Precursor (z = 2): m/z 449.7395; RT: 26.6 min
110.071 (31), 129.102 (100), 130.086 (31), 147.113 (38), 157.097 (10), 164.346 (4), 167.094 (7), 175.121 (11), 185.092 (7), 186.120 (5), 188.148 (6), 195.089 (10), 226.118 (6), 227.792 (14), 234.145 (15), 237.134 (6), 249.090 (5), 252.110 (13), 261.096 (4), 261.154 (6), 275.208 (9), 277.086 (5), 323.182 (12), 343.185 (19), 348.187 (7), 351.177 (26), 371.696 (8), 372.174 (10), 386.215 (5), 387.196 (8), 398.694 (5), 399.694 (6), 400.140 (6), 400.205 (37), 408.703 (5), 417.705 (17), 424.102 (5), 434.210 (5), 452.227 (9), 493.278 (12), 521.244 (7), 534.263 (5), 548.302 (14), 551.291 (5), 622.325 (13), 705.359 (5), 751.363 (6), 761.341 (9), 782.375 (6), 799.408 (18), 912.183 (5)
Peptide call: VGGHVTSNK - high
Monoisotopic mass: 897.4668 Da | Mass error: -2.6 ppm | Explained intensity: 63% | Bond coverage: 7 of 8 | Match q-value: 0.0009 | Protein's organism: Mus musculus
Ions assigned: y1+ at 147.113; y2+ at 261.154; y3+ at 348.187; y5+ at 548.302; y6++ at 343.185; y7++ at 371.696; y8+ at 799.408; y8++ at 400.205; b2+ at 157.097; b4+ at 351.177; b6+ at 551.291; y1-NH3+ at 130.086; y8-NH3+ at 782.375; a2+ at 129.102; a4+ at 323.182; int. GH-CO at 167.094; int. GH at 195.089; int. HV at 237.134; int. GGH at 252.110; imm H at 110.071

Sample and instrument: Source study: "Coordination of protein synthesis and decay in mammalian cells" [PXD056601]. The sample material stems from Mus musculus. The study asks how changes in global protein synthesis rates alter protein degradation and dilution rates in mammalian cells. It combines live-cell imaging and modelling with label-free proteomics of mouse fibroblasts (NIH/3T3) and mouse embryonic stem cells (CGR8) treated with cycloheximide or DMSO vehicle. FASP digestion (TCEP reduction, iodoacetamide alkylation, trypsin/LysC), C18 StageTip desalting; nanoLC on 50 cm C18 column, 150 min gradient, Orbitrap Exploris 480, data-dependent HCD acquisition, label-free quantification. The proteins underwent trypsin digestion. Instrument: Orbitrap Exploris 480 (fragmentation by HCD).